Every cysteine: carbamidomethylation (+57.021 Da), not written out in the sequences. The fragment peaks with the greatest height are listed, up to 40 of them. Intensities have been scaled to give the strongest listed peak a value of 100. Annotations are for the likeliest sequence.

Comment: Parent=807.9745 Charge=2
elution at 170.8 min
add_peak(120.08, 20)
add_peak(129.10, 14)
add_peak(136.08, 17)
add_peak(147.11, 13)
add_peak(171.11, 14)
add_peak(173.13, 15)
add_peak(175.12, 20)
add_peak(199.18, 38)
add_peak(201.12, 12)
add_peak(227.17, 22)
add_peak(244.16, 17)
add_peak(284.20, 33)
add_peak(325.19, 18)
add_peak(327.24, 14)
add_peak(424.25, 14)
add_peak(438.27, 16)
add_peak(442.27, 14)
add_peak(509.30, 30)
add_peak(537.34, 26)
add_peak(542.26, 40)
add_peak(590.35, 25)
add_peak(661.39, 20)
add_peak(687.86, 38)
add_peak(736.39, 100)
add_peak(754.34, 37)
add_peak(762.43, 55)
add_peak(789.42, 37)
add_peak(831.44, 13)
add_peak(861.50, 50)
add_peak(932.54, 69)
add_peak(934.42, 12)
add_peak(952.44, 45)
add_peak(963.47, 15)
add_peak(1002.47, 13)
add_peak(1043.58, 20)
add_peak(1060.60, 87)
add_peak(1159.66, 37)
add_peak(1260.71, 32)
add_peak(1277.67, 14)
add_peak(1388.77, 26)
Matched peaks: y1-H2O at 129.10; y1 at 147.11; int. LG at 171.11; int. TV-CO at 173.13; a2 at 199.18; int. TV at 201.12; b2 at 227.17; b3 at 284.20; b5-H2O at 438.27; b6-H2O at 537.34; y6 at 590.35; y7 at 661.39; y8 at 762.43; y9 at 861.50; y10 at 932.54; y11 at 1060.60; y12 at 1159.66; y13 at 1260.71; y15 at 1388.77
Proposed peptide: LLGATVQAVTAGTATLK
Confidence: secure, 99%
Mods: none | Molecular formula: C71H127N19O23 | Precursor mass error: -0.5 ppm | Bonds covered: 11 of 16 | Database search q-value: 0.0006 | Neutral mass: 1613.934 Da

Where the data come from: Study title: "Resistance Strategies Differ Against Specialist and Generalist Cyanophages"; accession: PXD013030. The sample: organism: Synechococcus; treatment: cyanophage infection. Protein digestion was performed with trypsin. Run on Q Exactive, fragmented with HCD.